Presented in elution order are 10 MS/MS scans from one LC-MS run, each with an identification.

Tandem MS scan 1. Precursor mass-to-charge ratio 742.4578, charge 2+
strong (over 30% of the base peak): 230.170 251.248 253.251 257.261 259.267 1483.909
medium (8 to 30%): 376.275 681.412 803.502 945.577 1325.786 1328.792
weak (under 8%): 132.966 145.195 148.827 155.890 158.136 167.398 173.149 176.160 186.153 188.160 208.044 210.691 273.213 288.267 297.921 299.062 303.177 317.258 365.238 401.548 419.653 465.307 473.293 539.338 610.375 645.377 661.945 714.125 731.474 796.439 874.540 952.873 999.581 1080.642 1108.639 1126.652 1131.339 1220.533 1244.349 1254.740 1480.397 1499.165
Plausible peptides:
  (+229.16)-TK(+229.16)DAAYK(+229.16) (confidence 90%)
Modified residues: a TMT 6/10/11-plex tag on the N-terminus, a TMT 6/10/11-plex tag on K2 and a TMT 6/10/11-plex tag on K7 | Calculated mass: 1482.9015 Da | Intensity explained: 35% | Protein's organism: Pisum sativum
Identified fragments:
230.170  whole tag
376.275  y1+
473.293  b5++
539.338  y2+
610.375  y3+
681.412  y4+
796.439  y5+
803.502  b3+
874.540  b4+
945.577  b5+
1080.642  a6+
1108.639  b6+
1483.909  precursor+

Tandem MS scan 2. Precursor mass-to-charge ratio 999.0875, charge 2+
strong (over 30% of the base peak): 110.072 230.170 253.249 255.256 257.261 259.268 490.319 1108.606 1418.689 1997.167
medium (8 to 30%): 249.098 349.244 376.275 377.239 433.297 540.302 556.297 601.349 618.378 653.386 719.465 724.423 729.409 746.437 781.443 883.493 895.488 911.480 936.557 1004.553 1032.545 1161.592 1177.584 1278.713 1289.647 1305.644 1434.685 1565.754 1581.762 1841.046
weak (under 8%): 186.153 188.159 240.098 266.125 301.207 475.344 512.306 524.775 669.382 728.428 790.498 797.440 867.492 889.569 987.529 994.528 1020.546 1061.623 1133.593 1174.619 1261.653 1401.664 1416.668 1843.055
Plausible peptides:
  (+229.16)-AYK(+229.16)DGDVAPFVK(+229.16) (confidence 90%)
Modified residues: a TMT 6/10/11-plex tag on the N-terminus, a TMT 6/10/11-plex tag on K3 and a TMT 6/10/11-plex tag on K12 | Calculated mass: 1996.1602 Da | Intensity explained: 23%
Identified fragments:
230.170  whole tag
301.207  b1+
376.275  y1+
475.344  y2+
719.465  y4+
790.498  y5+
889.569  y6+
936.557  b4+
1061.623  y8+
1108.606  b6+
1278.713  b8+
1997.167  precursor+

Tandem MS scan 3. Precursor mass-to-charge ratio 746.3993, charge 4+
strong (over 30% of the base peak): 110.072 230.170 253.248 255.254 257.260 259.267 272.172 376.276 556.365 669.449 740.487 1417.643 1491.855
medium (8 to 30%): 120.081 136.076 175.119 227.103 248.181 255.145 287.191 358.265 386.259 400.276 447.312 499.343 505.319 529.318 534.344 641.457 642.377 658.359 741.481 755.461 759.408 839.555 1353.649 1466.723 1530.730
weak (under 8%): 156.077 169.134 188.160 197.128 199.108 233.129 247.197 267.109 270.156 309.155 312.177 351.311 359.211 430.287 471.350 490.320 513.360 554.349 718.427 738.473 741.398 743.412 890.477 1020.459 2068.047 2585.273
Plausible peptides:
  [+229.1629]-LGLVEC[+45.9877]M[+15.9949]NHELLQPYPVLHEK[+229.1629] (confidence 90%)
Identified fragments:
110.072  H immonium
136.076  Y immonium
230.170  whole tag
358.265  y1-H2O+
376.276  y1+
400.276  b2+
505.319  y2+
513.360  b3+
642.377  y3+
755.461  y4+
1353.649  b10-CH4SO+
1417.643  b10+
1530.730  b11+

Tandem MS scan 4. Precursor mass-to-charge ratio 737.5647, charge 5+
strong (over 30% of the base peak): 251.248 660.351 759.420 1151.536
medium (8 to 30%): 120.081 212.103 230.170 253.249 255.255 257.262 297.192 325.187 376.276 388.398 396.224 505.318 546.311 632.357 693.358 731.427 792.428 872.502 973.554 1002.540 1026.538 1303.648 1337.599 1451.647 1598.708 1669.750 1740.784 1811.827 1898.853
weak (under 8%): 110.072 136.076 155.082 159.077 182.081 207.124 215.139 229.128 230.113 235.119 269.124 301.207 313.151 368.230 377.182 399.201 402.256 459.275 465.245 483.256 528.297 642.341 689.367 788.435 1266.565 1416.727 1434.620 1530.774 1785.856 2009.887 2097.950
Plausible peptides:
  [+229.1629]-ATGSNVITPGGLASMAQSAAAFNADC[+45.9877]PREDEK[+229.1629] (confidence 90%)
Protein's organism: Pisum sativum
Identified fragments:
120.081  F immonium
155.082  int PG
159.077  int TG
212.103  int PGG
215.139  int IT
230.113  int SAA
230.170  whole tag
301.207  b1+
313.151  int TPGG
325.187  int PGGL
376.276  y1+
396.224  int PGGLA
402.256  b2+
459.275  b3+
483.256  int PGGLAS
505.318  y2+
528.297  b4-H2O+
546.311  b4+
632.357  a5+
642.341  b5-H2O+
660.351  b5+
731.427  a6+
759.420  b6+
872.502  b7+
973.554  b8+
1002.540  y6+
1151.536  y7+
1266.565  y8+
1337.599  y9+
1434.620  y10-NH3+
1451.647  y10+
1598.708  y11+
1669.750  y12+
1740.784  y13+
1811.827  y14+
1898.853  y15+
2009.887  y16-NH3+
2097.950  y17+

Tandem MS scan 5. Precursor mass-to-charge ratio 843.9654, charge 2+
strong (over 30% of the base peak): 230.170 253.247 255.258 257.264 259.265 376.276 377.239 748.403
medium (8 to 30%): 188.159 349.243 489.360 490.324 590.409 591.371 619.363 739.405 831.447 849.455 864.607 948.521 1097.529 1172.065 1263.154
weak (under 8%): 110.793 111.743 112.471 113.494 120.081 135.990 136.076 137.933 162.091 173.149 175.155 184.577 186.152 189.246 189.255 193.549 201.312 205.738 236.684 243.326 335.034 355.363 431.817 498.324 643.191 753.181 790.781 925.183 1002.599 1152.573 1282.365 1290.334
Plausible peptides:
  [+229.1629]-FLEETVC[+45.9877]TLK[+229.1629] (confidence 90%)
Identified fragments:
120.081  F immonium
230.170  whole tag
349.243  a1+
376.276  y1+
377.239  b1+
489.360  y2+
490.324  b2+
590.409  y3+
591.371  a3+
619.363  b3+
739.405  y4+
748.403  b4+
831.447  b5-H2O+
849.455  b5+
948.521  b6+
1097.529  b7+

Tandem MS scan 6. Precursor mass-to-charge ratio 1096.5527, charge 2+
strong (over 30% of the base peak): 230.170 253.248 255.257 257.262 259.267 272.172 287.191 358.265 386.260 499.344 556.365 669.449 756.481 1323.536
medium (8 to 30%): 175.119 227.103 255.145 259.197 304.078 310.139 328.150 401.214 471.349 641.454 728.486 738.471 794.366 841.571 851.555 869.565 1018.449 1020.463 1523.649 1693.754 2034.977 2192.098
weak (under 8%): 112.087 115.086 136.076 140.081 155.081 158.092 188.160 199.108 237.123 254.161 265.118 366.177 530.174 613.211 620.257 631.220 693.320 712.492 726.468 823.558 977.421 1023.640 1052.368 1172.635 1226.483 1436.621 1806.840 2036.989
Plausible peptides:
  [+229.1629]-GVLGLSLPGC[+45.9877]PETYEEPR (confidence 90%)
Identified fragments:
112.087  R-NH3 immonium
136.076  Y immonium
155.081  int PG
158.092  y1-NH3+
175.119  y1+
199.108  int PE-CO
227.103  int PE
230.170  whole tag
237.123  int TY-CO
254.161  y2-H2O+
255.145  y2-NH3+
259.197  a1+
265.118  int TY
272.172  y2+
287.191  b1+
304.078  int PGC[+45.9877]
310.139  int PET-H2O
328.150  int PET
358.265  a2+
386.260  b2+
401.214  y3+
471.349  a3+
499.344  b3+
530.174  int PGC[+45.9877]PE
556.365  b4+
620.257  int PETYE
631.220  int PGC[+45.9877]PET
641.454  a5+
669.449  b5+
693.320  y5+
728.486  a6+
738.471  b6-H2O+
756.481  b6+
794.366  y6+
841.571  a7+
851.555  b7-H2O+
869.565  b7+
1020.463  y8+
1023.640  b9+
1172.635  b10+
1226.483  y10+
1323.536  y11+
1436.621  y12+
1523.649  y13+
1693.754  y15+
1806.840  y16+
2192.098  precursor+

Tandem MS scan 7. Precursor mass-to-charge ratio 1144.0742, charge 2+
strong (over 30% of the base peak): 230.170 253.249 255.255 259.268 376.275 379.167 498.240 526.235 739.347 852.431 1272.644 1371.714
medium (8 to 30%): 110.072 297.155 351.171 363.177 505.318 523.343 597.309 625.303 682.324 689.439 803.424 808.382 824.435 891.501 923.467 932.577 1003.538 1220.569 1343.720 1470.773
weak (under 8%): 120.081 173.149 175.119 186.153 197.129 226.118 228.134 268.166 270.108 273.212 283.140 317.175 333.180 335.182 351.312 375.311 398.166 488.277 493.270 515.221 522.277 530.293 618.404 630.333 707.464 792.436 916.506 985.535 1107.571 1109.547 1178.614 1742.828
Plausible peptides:
  [+229.1629]-C[+45.9877]FVGGLAWATDSDALEK[+229.1629] (confidence 90%)
Protein's organism: Pisum sativum
Identified fragments:
120.081  F immonium
228.134  int GGL
230.170  whole tag
351.171  a1+
376.275  y1+
379.167  b1+
498.240  a2+
505.318  y2+
526.235  b2+
597.309  a3+
618.404  y3+
625.303  b3+
682.324  b4+
689.439  y4+
739.347  b5+
803.424  y13++
824.435  a6+
852.431  b6+
891.501  y6+
923.467  b7+
1107.571  y8+
1109.547  b8+
1178.614  y9+

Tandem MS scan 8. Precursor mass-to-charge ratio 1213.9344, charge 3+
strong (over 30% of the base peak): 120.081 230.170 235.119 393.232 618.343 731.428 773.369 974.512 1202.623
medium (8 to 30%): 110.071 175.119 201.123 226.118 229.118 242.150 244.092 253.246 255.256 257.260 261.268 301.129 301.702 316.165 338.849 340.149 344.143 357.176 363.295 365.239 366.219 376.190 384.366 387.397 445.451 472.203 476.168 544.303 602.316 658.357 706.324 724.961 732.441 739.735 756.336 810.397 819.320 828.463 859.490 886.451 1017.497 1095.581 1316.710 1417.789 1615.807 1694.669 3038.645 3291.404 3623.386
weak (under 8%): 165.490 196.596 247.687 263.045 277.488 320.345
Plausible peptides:
  [+229.1629]-YPQLQDLDLFVSC[+45.9877]VEINEGALMLPHYNSR (confidence 90%)
Identified fragments:
110.071  H immonium
120.081  F immonium
175.119  y1+
201.123  int DL-CO
226.118  int PQ
229.118  int DL
230.170  whole tag
235.119  int PH
242.150  int QL
244.092  int QD
301.129  int HY
344.143  int DLD
357.176  int LQD
365.239  a1+
376.190  y3+
393.232  b1+
472.203  int QDLD
618.343  b3+
731.428  b4+
756.336  y6-NH3+
773.369  y6+
859.490  b5+
886.451  y7+
974.512  b6+
1017.497  y8+
1202.623  b8+

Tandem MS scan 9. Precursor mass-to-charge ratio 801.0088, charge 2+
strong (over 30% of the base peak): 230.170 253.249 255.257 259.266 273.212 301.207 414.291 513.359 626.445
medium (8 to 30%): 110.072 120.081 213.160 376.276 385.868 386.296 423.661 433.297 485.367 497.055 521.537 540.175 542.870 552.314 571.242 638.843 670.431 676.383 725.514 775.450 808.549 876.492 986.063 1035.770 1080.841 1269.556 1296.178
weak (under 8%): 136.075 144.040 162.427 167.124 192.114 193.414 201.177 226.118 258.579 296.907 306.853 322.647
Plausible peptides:
  (+229.16)-AIVIVTVNEGK(+229.16) (confidence 99%)
Modified residues: a TMT 6/10/11-plex tag on the N-terminus and a TMT 6/10/11-plex tag on K11 | Calculated mass: 1599.9965 Da | Intensity explained: 50%
Identified fragments:
213.160  int IV
230.170  whole tag
273.212  a1+
301.207  b1+
376.276  y1+
386.296  a2+
414.291  b2+
433.297  y2+
485.367  a3+
513.359  b3+
626.445  b4+
676.383  y4+
725.514  b5+
775.450  y5+
808.549  b6-H2O+
876.492  y6+

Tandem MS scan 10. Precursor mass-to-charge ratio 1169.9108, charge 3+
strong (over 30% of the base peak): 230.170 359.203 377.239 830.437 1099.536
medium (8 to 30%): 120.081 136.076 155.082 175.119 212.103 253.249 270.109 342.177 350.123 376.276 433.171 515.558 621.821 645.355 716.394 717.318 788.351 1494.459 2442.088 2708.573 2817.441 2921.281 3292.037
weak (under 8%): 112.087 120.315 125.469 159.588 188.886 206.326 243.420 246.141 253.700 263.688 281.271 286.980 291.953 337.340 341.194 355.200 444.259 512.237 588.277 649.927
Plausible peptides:
  (+229.16)-FPGNANPGDYFFGPGLEDLIQQLAENDPSR (confidence 90%)
Modified residues: a TMT 6/10/11-plex tag on the N-terminus | Calculated mass: 3506.6946 Da | Intensity explained: 63% | Protein's organism: Pisum sativum
Identified fragments:
112.087  R-NH3 immonium
120.081  F immonium
136.076  Y immonium
155.082  int PG
175.119  y1+
212.103  int NP
230.170  whole tag
270.109  int PGD
341.194  y3-H2O+
342.177  y3-NH3+
359.203  y3+
377.239  b1+
433.171  int PGDY
512.237  int PGLED
588.277  y5+
645.355  b4+
716.394  b5+
717.318  y6+
788.351  y7+
830.437  b6+
1099.536  b9+

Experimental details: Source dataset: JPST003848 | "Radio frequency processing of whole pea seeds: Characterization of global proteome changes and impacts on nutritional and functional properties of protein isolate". Origin (species): Lathyrus oleraceus subsp. oleraceus. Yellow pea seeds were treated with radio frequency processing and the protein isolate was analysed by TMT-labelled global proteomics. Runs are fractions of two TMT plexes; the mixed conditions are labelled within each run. Recorded for this sample: material: seed protein isolate. The protein sample was treated with trypsin for digestion. Acquisition instrument: Q Exactive.